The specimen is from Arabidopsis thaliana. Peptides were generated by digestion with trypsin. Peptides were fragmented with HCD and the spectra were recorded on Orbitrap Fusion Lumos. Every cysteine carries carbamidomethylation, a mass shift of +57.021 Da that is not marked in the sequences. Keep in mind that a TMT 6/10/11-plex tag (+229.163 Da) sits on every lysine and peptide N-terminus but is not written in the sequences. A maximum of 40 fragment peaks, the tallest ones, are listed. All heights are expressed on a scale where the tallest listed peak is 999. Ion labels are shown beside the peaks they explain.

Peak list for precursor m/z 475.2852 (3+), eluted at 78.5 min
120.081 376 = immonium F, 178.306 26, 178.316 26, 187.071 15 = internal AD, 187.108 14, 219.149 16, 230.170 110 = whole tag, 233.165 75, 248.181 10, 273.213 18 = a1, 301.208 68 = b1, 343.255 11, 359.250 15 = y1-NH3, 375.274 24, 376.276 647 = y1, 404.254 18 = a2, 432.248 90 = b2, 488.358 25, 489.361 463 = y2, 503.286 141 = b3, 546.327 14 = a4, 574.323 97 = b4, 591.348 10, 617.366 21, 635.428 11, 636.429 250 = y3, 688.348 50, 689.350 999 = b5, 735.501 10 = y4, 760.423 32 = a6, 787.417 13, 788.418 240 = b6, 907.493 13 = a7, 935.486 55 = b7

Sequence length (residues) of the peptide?
9 residues.

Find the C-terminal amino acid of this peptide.
Lysine, i.e. K.

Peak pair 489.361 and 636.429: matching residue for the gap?
The gap is 147.068, which matches phenylalanine (F), residue mass 147.068.

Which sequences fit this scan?
AMAADVFIK - almost certain, 99%

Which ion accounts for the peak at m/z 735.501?
m/z 735.501 is labelled y4, which refers to the last 4 residues (VFIK), charge 1+.

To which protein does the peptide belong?
Alpha-xylosidase 1 (XYL1, Q9S7Y7), residues 384 to 392 (not unique: other genes encoding it, 1).

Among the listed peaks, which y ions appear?
y1, y2, y3 and y4.

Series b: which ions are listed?
b1, b2, b3, b4, b5, b6 and b7.